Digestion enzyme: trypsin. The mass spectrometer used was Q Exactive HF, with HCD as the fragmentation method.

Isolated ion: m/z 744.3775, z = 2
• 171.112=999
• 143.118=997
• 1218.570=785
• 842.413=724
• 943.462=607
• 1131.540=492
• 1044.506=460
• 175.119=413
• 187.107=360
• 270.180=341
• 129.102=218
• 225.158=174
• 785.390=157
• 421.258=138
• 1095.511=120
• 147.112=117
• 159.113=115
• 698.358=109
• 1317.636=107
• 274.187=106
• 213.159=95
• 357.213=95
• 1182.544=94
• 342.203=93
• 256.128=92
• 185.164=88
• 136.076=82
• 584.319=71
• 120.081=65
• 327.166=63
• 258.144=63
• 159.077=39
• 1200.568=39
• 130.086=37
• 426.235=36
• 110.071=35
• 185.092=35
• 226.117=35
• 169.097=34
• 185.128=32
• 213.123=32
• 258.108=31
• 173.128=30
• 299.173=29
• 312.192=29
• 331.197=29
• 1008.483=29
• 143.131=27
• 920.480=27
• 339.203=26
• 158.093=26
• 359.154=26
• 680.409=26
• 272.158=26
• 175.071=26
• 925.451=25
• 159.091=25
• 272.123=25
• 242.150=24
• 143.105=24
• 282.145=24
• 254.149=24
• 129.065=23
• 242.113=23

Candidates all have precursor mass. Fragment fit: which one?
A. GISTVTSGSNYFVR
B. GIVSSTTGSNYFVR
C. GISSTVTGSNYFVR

The answer is B.

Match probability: 0.99
Ions assigned:
| m/z | ion |
|---|---|
| 120.081 | imm. F |
| 136.076 | imm. Y |
| 143.118 | a2 |
| 158.093 | y1-NH3 |
| 159.077 | int. TG |
| 159.113 | int. VS-CO |
| 169.097 | int. VS-H2O |
| 171.112 | b2 |
| 175.071 | int. SS |
| 175.119 | y1 |
| 185.164 | int. IV-CO |
| 187.107 | int. VS |
| 213.159 | int. IV |
| 270.180 | b3 |
| 274.187 | y2 |
| 339.203 | b4-H2O |
| 357.213 | b4 |
| 421.258 | y3 |
| 426.235 | b5-H2O |
| 584.319 | y4 |
| 698.358 | y5 |
| 785.390 | y6 |
| 842.413 | y7 |
| 925.451 | y8-H2O |
| 943.462 | y8 |
| 1044.506 | y9 |
| 1131.540 | y10 |
| 1200.568 | y11-H2O |
| 1218.570 | y11 |
| 1317.636 | y12 |